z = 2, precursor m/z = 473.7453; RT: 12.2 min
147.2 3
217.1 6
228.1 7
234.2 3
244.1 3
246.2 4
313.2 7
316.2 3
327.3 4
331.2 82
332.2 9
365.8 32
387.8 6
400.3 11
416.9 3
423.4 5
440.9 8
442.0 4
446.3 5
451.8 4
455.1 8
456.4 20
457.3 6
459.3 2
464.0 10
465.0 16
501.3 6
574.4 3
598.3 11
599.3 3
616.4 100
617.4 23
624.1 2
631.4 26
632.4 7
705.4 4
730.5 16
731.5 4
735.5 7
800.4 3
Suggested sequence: TDVGKDPSK - secure
Chemical formula: C39H67N11O16; Error: -0.7 ppm; Cleavages seen: 8 of 8; Neutral mass: 945.476 Da; Residues the ladder does not order: none
Labelled peaks:
147.2 3 y1
217.1 6 b2
228.1 7 none
234.2 3 y2
244.1 3 none
246.2 4 none
313.2 7 y3-H2O
316.2 3 none
327.3 4 none
331.2 82 y3
332.2 9 none
365.8 32 y7^2+
387.8 6 none
400.3 11 none
416.9 3 none
423.4 5 y8^2+
440.9 8 none
442.0 4 none
446.3 5 y4
451.8 4 none
455.1 8 none
456.4 20 none
457.3 6 none
459.3 2 none
464.0 10 none
465.0 16 p-H2O^2+
501.3 6 b5
574.4 3 y5
598.3 11 b6-H2O
599.3 3 none
616.4 100 b6
617.4 23 b6 isotope
624.1 2 none
631.4 26 y6
632.4 7 y6 isotope
705.4 4 none
730.5 16 y7
731.5 4 y7 isotope
735.5 7 none
800.4 3 b8

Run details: Proteins were proteolysed with trypsin. Mass spectrometer: LTQ Orbitrap Velos. Fragmentation method: CID. Expect fragment mass errors of up to 0.5 m/z.